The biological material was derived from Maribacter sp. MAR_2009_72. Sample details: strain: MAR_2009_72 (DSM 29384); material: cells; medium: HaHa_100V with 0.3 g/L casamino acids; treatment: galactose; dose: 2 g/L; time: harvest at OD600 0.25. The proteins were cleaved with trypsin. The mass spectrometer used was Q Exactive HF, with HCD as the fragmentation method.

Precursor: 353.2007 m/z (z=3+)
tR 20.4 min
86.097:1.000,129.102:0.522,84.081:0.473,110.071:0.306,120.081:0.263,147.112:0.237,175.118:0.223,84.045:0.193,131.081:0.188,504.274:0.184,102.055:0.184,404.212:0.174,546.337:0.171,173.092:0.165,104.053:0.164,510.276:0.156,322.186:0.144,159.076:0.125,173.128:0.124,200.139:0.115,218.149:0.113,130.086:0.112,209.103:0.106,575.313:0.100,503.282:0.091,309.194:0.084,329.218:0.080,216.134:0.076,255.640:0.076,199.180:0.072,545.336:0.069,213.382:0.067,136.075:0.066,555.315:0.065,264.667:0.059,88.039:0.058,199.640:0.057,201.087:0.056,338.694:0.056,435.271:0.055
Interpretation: SKLPEVGEAK
Confidence: firm
Mods: none | Monoisotopic mass: 1056.5815 Da | Error: -1.2 ppm | Cleavages seen: 6 of 9 | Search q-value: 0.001 | Protein match: Predicted Zn-dependent peptidase (SAMN05192540_2771, A0A1H4R627) | Protein positions: 460-469 | Residues whose order the peaks leave open: S1-K2, P4-E5, G7-E8
Annotation: 147.112 y1, 218.149 y2, 404.212 y4, 503.282 y5, 216.134 b2, 329.218 b3, 555.315 b5, 129.102 y1-H2O, 130.086 y1-NH3, 200.139 y2-H2O, 84.045 Imm-E-H2O, 84.081 Imm-K-NH3, 86.097 Imm-L/I, 102.055 Imm-E